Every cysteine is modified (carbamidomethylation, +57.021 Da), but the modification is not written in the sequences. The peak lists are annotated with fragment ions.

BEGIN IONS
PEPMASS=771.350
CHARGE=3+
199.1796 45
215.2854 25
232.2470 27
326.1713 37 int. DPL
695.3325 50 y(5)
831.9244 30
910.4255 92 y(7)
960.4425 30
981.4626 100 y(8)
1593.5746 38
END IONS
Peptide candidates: {"GDPLDTETM(ox)VGAQASQQQYEK": "60%", "none of these": "40%"}
Neutral mass: 2311.028 Da

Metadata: The sample originates from Pseudomonas aeruginosa BWHPSA046. Sample details: strain: PAO1; material: total cell lysate; extract: streptavidin enrichment of desthiobiotin-clicked proteins. Digestion: trypsin. Acquisition was done on Q Exactive Plus. Multiply charged fragments may be listed at their singly charged m/z, since the data were charge-deconvoluted.